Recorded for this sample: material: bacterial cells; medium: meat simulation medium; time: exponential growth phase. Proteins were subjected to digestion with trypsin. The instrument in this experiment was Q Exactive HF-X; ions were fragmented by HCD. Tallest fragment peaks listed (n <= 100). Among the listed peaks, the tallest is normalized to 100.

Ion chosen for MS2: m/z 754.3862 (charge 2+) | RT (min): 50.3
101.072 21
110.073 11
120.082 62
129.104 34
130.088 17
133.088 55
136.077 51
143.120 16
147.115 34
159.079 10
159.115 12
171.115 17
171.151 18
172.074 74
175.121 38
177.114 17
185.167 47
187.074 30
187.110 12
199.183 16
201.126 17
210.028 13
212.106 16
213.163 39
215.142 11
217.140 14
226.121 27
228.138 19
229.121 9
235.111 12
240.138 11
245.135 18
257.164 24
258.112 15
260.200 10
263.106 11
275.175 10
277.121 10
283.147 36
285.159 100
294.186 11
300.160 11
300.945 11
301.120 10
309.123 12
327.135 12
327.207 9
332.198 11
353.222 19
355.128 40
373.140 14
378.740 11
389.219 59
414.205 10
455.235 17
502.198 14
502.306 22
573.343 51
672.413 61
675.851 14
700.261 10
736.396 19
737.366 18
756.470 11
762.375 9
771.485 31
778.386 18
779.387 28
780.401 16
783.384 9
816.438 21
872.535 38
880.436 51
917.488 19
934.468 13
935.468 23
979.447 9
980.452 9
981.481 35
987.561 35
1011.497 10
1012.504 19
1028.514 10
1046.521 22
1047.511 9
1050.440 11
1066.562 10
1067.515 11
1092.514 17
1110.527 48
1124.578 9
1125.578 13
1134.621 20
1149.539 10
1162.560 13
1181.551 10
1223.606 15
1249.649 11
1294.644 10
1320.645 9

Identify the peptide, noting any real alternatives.
* GNLIETPNDM[+15.9949]FLK (99%)

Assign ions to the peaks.
120.082 is imm. F | 129.104 is y1-H2O | 130.088 is y1-NH3 | 147.115 is y1 | 172.074 is b2 | 257.164 is a3 | 260.200 is y2 | 285.159 is b3 | 327.135 is int PND | 783.384 is y6 | 816.438 is y7-CH4SO | 880.436 is y7 | 917.488 is y8-CH4SO | 981.481 is y8 | 1046.521 is y9-CH4SO | 1092.514 is y9-H2O | 1110.527 is y9 | 1223.606 is y10
Another precursor seems to contribute: EGADFDTVVAIGGGAK (2+), giving 187.074 is b2 | 258.112 is b3 | 275.175 is y3 | 332.198 is y4 | 373.140 is b4 | 389.219 is y5 | 502.306 is y6 | 573.343 is y7 | 672.413 is y8 | 771.485 is y9 | 872.535 is y10 | 987.561 is y11